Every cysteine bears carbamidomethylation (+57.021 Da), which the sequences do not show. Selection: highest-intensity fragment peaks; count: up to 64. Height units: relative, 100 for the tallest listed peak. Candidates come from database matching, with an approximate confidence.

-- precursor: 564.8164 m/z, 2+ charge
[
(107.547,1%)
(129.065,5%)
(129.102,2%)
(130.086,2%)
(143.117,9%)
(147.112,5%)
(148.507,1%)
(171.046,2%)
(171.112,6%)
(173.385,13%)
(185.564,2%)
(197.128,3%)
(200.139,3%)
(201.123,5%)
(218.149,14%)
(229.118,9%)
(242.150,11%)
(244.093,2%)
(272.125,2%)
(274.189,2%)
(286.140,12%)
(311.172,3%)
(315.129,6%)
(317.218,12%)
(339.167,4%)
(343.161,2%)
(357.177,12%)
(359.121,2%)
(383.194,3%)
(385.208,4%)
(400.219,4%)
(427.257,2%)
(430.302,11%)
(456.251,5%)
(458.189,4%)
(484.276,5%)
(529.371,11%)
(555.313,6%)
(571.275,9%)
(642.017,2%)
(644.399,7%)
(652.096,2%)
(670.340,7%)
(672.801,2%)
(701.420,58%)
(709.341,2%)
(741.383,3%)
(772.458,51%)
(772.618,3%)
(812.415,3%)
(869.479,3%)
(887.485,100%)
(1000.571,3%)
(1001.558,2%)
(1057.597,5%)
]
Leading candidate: AGLDAGDVLVAK 0.99
Elemental formula: C49H85N13O17 | Calculated monoisotopic mass: 1127.6186 Da | Error: -0.3 ppm | Matched intensity: 80% | Backbone bonds with an ion: 11 of 11 | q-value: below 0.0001 | Neutral mass: 1127.618 Da | Stretches of unproven order: none
Peak assignments: y1 = 147.112, y2 = 218.149, y3 = 317.218, y4 = 430.302, y5 = 529.371, y6 = 644.399, y7 = 701.420, y8 = 772.458, y9 = 887.485, y10 = 1000.571, y11 = 1057.597, b2 = 129.065, b3 = 242.150, b4 = 357.177, b9 = 812.415, y1-H2O = 129.102, y1-NH3 = 130.086, y2-H2O = 200.139, y2-NH3 = 201.123, y9-H2O = 869.479, b4-H2O = 339.167, int(GL-CO) = 143.117, int(GL) = 171.112, int(LD) = 229.118, int(DAG) = 244.093, int(GDV) = 272.125, int(GLD) = 286.140, int(AGDV) = 343.161, int(DAGD) = 359.121, int(GDVL) = 385.208, int(DVLV) = 427.257

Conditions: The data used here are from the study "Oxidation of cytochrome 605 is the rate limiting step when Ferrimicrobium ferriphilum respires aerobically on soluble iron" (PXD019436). Organism of origin: Ferrimicrobium acidiphilum DSM 19497. The sample: strain: DSM 19497; material: cells. The digestion used trypsin. Fragmentation was carried out by HCD, with Orbitrap Fusion as the instrument.